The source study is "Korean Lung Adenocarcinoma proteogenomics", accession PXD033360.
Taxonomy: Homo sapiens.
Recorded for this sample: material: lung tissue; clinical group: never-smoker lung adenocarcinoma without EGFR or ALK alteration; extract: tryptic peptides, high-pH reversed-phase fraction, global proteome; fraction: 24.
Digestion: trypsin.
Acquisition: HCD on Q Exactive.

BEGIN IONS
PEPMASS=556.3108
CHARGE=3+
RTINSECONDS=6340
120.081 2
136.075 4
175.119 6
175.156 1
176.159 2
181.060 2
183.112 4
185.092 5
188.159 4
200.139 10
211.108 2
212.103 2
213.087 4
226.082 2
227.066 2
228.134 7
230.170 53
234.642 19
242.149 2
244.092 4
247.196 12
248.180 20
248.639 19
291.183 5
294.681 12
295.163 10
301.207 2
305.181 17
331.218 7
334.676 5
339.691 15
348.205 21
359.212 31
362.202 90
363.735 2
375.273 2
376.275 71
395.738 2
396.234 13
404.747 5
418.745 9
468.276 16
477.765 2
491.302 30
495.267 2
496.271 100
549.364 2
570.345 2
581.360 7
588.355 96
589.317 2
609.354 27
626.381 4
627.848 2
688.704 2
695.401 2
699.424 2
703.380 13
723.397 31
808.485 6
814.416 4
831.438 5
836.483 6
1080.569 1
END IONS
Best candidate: [TMT6plex]-EHLNIQDPDK[TMT6plex] (0.99)
Modified residues: a TMT 6/10/11-plex tag on the N-terminus and a TMT 6/10/11-plex tag on K10
Formula: C67[13C]8H121N17[15N]2O23
Mass error: +0.8 ppm
Intensity explained: 79%
Bonds covered: 9 of 9
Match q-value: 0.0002
Protein match: Spermatogenesis-defective protein 39 homolog (VIPAS39, Q9H9C1)
Residues: 260-269
Protein's organism: Homo sapiens
Observed mass: 1665.911 Da
Order taken from the database: none
Fragment assignments:
185.092 DP-28 internal
200.139 LN-28 internal
213.087 DP internal
228.134 LN internal
230.170 tag ion
242.149 IQ internal
244.092 QD internal
248.639 b2^2+
294.681 y3^2+
305.181 b3^2+
331.218 a1
359.212 b1
362.202 b4^2+
376.275 y1
418.745 b5^2+
468.276 a2
491.302 y2
496.271 b2
570.345 y3-18
581.360 a3
588.355 y3
609.354 b3
695.401 a4
703.380 y4
723.397 b4
808.485 a5
814.416 y5-17
831.438 y5
836.483 b5